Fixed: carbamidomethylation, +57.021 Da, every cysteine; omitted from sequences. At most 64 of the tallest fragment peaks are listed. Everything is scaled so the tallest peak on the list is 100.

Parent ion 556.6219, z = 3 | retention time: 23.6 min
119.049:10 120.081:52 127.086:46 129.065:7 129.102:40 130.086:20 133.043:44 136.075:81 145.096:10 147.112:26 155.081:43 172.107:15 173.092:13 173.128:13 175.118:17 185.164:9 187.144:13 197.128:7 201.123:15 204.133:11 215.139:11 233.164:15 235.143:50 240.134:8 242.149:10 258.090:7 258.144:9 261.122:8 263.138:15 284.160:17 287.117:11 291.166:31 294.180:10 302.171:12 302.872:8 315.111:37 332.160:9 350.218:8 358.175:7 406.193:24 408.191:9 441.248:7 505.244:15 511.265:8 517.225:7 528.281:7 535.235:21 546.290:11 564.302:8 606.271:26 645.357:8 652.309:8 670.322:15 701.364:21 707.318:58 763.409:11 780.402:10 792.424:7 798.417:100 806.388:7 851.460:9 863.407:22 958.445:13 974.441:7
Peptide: YVSLTIQGVTAEDSGK
ID confidence: confident, 99%
Calculated monoisotopic mass: 1666.8414 Da | Precursor error: +1.5 ppm | Share of listed intensity explained: 43% | Bonds covered: 11 of 15 | Source protein: Myomesin 2 (Myom2, Q14BI5) | Species: Mus musculus | Measured neutral mass: 1666.844 Da | Residues whose order the peaks leave open: Y1-V2, S3-T5, I6-Q7
Peak identities:
mz,ion
147.112,y1+
204.133,y2+
291.166,y3+
406.193,y4+
535.235,y5+
606.271,y6+
707.318,y7+
806.388,y8+
863.407,y9+
263.138,b2+
564.302,b5+
129.102,y1-H2O+
130.086,y1-NH3+
517.225,y5-H2O+
974.441,y10-NH3+
332.160,b3-H2O+
546.290,b5-H2O+
235.143,a2+
240.134,internal GVT-H2O
258.144,internal GVT
284.160,internal SLT-H2O
302.171,internal SLT
136.075,Imm-Y

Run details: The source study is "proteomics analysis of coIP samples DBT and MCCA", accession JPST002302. The sample comes from Mus musculus. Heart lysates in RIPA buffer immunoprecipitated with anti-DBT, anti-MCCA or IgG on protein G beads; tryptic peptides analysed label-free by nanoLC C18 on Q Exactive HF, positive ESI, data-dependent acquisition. Experimental condition: genotype: wild type; treatment: anti-MCCA antibody pull-down. Proteins were cut into peptides with trypsin. Precursor fragmentation: HCD.